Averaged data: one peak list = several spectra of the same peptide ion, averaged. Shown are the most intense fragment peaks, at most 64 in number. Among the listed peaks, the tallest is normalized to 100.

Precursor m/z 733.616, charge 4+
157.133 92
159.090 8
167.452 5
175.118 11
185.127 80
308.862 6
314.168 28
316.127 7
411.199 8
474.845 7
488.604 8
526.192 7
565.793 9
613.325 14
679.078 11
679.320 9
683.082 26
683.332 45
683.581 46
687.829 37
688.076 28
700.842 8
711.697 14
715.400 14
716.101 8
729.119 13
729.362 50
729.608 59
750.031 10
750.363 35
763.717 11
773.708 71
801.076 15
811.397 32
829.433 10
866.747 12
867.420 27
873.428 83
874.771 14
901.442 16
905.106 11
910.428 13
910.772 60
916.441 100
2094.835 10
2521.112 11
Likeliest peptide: ALEWLADIWW(+15.99)DDK(+15.99)KHYNPSLKDR
Match confidence: very low, 30%
Other candidates: ALEWLADIW(+15.99)WDDK(+15.99)KHYNPSLKDR (very low, 30%); ALEWLADIWWDDK(+15.99)KH(+15.99)YNPSLKDR (very low, 20%); ALEW(+15.99)LADIWWDDK(+15.99)KHYNPSLKDR (very low, 5%)
Peak labels (first sequence): 157.133 (a2), 159.090 (immonium W), 175.118 (y1), 185.127 (b2), 314.168 (b3), 316.127 (internal EW), 613.325 (b5), 711.697 (y16+++), 715.400 (y6), 729.119 (p-H2O++++), 729.362 (p-NH3++++), 729.608 (p-NH3++++ isotope), 750.031 (y17+++), 750.363 (y12-NH3++), 773.708 (y18+++), 811.397 (y19+++), 829.433 (y7), 873.428 (y20+++), 916.441 (y21+++)

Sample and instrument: MS/MS fragmentation: HCD.